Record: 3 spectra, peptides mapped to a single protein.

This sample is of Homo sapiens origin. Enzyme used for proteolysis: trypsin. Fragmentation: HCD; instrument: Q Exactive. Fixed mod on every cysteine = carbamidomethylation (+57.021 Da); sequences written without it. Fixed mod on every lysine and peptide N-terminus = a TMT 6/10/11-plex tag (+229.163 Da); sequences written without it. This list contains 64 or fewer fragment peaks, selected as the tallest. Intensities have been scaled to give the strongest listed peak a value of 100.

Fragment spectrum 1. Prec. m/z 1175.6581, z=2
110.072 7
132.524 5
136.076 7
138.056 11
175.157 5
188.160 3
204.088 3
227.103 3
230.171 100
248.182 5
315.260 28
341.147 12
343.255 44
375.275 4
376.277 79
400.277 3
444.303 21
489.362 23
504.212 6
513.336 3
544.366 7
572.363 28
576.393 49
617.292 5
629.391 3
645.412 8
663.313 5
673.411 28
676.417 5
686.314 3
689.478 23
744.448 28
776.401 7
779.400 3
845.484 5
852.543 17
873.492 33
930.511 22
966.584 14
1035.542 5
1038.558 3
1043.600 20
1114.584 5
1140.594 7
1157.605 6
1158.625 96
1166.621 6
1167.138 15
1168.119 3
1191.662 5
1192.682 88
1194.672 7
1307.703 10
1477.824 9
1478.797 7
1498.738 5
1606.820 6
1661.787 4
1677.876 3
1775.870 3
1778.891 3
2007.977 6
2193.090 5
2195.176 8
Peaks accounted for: [(376.277, "y1 +K"), (489.362, "y2 +I"), (576.393, "y3 +S"), (689.478, "y4 +L"), (852.543, "y5 +Y"), (966.584, "y6 +N"), (1192.682, "y8 +PE"), (1307.703, "y9 +D"), (1477.824, "y11 +GL"), (343.255, "b1 +I"), (444.303, "b2 +T"), (572.363, "b3 +Q"), (673.411, "b4 +T"), (744.448, "b5 +A"), (873.492, "b6 +E"), (930.511, "b7 +G"), (1043.600, "b8 +L"), (1158.625, "b9 +D"), (315.260, "a1"), (544.366, "a3"), (645.412, "a4"), (1167.138, "parent-NH3++"), (227.103, "internal PE"), (341.147, "internal PEN"), (504.212, "internal PENY"), (617.292, "internal PENYL"), (136.076, "imm. Y"), (230.171, "whole tag")]
Hits: {"ITQTAEGLDPENYLSIK": 0.99}

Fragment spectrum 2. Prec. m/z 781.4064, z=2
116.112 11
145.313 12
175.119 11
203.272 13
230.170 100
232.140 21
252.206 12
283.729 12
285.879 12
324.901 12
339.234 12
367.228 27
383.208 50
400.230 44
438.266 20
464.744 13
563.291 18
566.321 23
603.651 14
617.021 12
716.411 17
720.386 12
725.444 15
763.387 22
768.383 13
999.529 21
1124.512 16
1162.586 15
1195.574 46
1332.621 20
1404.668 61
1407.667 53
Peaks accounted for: [(175.119, "y1 +R"), (400.230, "y4 +PGA"), (563.291, "y5 +Y"), (1195.574, "y11"), (367.228, "b1 +H"), (438.266, "b2 +A"), (566.321, "b3 +Q"), (464.744, "b6++ +AQY"), (999.529, "b7 +A"), (1162.586, "b8 +Y"), (383.208, "y4-NH3"), (339.234, "a1"), (230.170, "whole tag")]
Hits: {"HAQAQYAYPGAR": 0.99}

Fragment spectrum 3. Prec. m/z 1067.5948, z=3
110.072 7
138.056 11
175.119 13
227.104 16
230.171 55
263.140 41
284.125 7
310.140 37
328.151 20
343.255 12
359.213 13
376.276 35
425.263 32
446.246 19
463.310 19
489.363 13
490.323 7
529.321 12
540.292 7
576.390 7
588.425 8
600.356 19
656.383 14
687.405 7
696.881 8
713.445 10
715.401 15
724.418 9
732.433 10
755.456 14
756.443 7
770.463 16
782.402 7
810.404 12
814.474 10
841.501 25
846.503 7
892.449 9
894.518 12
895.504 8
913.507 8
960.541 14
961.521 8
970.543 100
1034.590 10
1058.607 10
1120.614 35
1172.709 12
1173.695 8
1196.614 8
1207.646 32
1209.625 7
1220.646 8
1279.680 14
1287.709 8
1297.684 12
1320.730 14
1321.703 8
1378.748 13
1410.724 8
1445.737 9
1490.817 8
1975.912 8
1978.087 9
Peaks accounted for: [(175.119, "y1 +R"), (425.263, "y3 +HI"), (540.292, "y4 +D"), (724.418, "y6 +AI"), (894.518, "y8 +GL"), (1120.614, "y10 +PE"), (1207.646, "y11 +S"), (1320.730, "y12 +I"), (600.356, "b4"), (713.445, "b5 +L"), (770.463, "b6 +G"), (841.501, "b7 +A"), (970.543, "b8 +E"), (1297.684, "b11 +PET"), (1279.680, "b11-H2O"), (284.125, "internal PEG"), (310.140, "internal PET-H2O"), (328.151, "internal PET"), (110.072, "imm. H"), (230.171, "whole tag")]
Hits: {"AGLELGAEPETIVNSGLISPEGLAIDHIR": 0.90}

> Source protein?
Nidogen-2 (NID2, Q14112).

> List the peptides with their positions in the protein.
ITQTAEGLDPENYLSIK (629-645), HAQAQYAYPGAR (946-957), AGLELGAEPETIVNSGLISPEGLAIDHIR (1169-1197).

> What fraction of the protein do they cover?
In residues: 58 of 1375, or 4%.